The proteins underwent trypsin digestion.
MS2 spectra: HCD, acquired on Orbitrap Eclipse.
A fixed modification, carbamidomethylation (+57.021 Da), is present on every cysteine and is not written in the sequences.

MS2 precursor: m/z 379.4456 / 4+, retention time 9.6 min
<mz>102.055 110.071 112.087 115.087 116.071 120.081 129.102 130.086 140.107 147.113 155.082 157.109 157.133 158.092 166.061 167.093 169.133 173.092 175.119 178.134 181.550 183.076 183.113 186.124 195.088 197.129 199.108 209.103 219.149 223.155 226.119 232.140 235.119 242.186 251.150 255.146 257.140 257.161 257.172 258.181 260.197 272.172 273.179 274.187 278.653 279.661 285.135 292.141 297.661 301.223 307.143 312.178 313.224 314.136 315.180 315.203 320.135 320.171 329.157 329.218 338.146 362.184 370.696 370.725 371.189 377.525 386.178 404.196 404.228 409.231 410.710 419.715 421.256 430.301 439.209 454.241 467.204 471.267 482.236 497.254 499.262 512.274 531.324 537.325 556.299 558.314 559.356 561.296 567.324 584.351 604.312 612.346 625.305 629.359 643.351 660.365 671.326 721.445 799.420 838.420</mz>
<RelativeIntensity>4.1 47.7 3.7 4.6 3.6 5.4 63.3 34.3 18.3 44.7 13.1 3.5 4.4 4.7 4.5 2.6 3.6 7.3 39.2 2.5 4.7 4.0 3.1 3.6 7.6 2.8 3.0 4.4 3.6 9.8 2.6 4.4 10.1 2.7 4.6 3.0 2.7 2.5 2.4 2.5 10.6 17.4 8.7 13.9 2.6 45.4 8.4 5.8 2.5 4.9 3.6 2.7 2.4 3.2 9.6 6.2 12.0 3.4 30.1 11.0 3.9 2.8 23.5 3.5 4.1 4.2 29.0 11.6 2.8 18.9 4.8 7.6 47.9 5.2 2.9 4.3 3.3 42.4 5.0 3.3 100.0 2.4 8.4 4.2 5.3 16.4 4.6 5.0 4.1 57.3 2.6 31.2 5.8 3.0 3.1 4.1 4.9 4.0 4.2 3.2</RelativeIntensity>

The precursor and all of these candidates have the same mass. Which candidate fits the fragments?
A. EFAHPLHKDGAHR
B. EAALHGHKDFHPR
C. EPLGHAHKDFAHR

Final answer: B, EAALHGHKDFHPR.

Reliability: 99%
Peak identities:
102.055: a1
110.071: imm H
112.087: imm R-NH3
120.081: imm F
157.109: y1-H2O
158.092: y1-NH3
173.092: a2
175.119: y1
183.076: b2-H2O
255.146: y2-NH3
272.172: y2
278.653: y4++
377.525: y9+++
409.231: y3
497.254: y8++
556.299: y4
671.326: y5
799.420: y6